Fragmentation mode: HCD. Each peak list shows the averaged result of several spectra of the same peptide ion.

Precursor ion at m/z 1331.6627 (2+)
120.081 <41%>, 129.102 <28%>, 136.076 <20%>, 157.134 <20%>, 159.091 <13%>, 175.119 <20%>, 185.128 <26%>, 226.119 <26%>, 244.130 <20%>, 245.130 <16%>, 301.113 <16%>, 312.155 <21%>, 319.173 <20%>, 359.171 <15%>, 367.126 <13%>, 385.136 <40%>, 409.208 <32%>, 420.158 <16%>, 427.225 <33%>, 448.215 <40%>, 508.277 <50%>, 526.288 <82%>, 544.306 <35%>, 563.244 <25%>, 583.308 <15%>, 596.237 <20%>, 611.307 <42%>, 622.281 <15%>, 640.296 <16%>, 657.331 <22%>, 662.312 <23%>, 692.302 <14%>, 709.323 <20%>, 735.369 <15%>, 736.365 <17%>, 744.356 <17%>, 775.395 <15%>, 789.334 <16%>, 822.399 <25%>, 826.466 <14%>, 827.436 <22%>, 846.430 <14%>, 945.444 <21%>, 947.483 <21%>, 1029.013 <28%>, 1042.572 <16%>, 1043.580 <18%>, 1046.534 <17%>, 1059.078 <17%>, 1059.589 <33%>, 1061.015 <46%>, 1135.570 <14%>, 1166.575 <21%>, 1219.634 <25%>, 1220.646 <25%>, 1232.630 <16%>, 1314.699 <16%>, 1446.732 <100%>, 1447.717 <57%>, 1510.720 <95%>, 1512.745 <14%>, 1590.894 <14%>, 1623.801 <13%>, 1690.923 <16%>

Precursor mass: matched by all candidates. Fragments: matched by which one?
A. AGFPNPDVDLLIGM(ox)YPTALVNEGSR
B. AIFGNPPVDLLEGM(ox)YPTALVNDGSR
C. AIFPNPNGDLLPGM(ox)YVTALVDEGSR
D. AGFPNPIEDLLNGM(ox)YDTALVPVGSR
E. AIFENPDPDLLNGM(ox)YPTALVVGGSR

C

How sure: 0.98
Assigned peaks: 120.081 Imm-F; 136.076 Imm-Y; 157.134 a2; 175.119 y1; 185.128 b2; 319.173 y3; 359.171 FPN internal; 448.215 y4; 563.244 y5; 662.312 y6; 775.395 y7; 846.430 y8; 947.483 y9; 1046.534 y10; 1135.570 b11-NH3; 1232.630 b12-NH3; 1446.732 y14-CH4SO; 1447.717 y14-CH4SO 13C; 1510.720 y14; 1623.801 y15